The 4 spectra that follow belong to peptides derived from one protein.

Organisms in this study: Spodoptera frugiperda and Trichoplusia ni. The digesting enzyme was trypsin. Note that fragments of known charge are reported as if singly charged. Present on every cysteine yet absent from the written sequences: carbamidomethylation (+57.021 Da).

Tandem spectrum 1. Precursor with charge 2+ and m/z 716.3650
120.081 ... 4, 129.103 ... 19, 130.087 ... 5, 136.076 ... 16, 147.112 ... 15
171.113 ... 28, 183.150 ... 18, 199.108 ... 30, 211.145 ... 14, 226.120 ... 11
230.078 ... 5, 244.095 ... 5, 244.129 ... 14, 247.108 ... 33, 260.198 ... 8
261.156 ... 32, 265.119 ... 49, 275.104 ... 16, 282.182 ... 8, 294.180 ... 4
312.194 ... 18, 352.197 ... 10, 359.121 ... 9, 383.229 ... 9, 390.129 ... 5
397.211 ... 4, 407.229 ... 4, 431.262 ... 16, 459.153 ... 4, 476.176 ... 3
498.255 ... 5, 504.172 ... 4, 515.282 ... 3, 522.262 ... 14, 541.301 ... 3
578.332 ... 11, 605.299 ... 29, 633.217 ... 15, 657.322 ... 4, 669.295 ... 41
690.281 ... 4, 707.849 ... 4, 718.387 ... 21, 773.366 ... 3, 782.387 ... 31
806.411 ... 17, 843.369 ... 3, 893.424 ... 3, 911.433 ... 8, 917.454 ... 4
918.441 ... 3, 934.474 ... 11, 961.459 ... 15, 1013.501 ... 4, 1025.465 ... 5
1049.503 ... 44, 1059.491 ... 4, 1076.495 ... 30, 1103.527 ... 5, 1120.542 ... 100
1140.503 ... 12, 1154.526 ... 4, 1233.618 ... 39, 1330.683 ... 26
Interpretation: TPIADQNNFGINK
Conf.: 99%
Fragment assignments:
  147.112 y1+
  261.156 y2+
  431.262 y4+
  578.332 y5+
  806.411 y7+
  934.474 y8+
  1049.503 y9+
  1120.542 y10+
  1233.618 y11+
  1330.683 y12+
  199.108 b2+
  312.194 b3+
  383.229 b4+
  498.255 b5+
  129.103 y1-H2O+
  130.087 y1-NH3+
  244.129 y2-NH3+
  917.454 y8-NH3+
  1103.527 y10-NH3+
  657.322 y12-NH3++
  294.180 b3-H2O+
  171.113 a2+
  707.849 prec-NH3++
  183.150 int PI-CO
  211.145 int PI
  244.095 int DQ
  282.182 int PIA
  397.211 int PIAD
  120.081 F immonium

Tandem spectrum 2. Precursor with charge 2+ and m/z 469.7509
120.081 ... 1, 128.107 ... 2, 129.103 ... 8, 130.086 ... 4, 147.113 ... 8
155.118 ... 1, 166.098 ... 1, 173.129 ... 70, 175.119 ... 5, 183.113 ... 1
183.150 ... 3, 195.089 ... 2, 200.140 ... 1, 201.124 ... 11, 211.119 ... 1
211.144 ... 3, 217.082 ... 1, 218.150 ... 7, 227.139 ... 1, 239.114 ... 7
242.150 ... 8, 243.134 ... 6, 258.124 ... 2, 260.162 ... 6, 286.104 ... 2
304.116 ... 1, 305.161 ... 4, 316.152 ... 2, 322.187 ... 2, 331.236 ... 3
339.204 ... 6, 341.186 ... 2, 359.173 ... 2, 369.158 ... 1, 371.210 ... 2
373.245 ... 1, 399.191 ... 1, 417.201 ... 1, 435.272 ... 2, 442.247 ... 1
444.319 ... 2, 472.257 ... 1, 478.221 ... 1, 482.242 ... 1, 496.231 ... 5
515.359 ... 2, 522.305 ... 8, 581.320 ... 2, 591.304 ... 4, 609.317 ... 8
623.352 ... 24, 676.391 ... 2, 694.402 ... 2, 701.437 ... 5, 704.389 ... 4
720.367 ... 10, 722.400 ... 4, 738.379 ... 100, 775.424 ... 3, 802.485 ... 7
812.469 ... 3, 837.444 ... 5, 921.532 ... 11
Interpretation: TVDTSIFR
Conf.: 99%
Fragment assignments:
  175.119 y1+
  322.187 y2+
  435.272 y3+
  522.305 y4+
  623.352 y5+
  738.379 y6+
  837.444 y7+
  201.124 b2+
  316.152 b3+
  417.201 b4+
  305.161 y2-NH3+
  720.367 y6-H2O+
  183.113 b2-H2O+
  399.191 b4-H2O+
  173.129 a2+
  217.082 int DT
  286.104 int DTS-H2O
  304.116 int DTS
  120.081 F immonium

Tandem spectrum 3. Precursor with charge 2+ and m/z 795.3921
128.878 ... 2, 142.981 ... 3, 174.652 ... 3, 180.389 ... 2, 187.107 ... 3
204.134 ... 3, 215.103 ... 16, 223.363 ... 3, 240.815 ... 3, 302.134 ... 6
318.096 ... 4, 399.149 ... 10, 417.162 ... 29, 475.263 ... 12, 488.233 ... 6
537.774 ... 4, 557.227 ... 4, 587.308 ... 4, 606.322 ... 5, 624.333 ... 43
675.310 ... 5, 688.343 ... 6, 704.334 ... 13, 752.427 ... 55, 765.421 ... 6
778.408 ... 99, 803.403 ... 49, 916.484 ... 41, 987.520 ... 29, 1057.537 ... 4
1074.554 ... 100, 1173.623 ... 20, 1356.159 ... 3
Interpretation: VDSDVSAIVNDRDGK
Conf.: 99%
Fragment assignments:
  204.134 y2+
  475.263 y4+
  704.334 y6+
  803.403 y7+
  916.484 y8+
  987.520 y9+
  1074.554 y10+
  1173.623 y11+
  587.308 y11++
  688.343 y13++
  215.103 b2+
  302.134 b3+
  417.162 b4+
  399.149 b4-H2O+
  187.107 a2+
  318.096 int DSD

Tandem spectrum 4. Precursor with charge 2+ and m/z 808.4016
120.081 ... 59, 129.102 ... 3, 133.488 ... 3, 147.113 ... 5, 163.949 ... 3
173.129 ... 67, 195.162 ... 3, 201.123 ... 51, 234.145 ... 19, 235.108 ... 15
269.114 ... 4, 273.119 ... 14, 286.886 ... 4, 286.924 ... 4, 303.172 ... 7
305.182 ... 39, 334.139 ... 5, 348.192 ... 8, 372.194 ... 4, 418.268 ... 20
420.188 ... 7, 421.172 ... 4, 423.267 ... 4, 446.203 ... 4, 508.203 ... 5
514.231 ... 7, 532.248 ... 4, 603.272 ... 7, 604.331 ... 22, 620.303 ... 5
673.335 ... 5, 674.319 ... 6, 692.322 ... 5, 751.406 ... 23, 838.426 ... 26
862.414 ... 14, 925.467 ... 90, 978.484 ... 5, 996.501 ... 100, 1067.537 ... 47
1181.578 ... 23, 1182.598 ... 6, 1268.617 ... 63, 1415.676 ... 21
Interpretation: SLFSNAASSFGEIASK
Conf.: 99%
Fragment assignments:
  147.113 y1+
  234.145 y2+
  305.182 y3+
  418.268 y4+
  604.331 y6+
  751.406 y7+
  838.426 y8+
  925.467 y9+
  996.501 y10+
  1067.537 y11+
  1181.578 y12+
  1268.617 y13+
  1415.676 y14+
  201.123 b2+
  348.192 b3+
  620.303 b6+
  129.102 y1-H2O+
  978.484 y10-H2O+
  603.272 b6-NH3+
  673.335 b7-H2O+
  674.319 b7-NH3+
  173.129 a2+
  235.108 int FS
  273.119 int SNA
  334.139 int FGE
  420.188 int FSNA
  421.172 int SFGE
  120.081 F immonium

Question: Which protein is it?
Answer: E3 SUMO-protein ligase RanBP2-like (LOC113492734, A0A7E5VD10, Trichoplusia ni).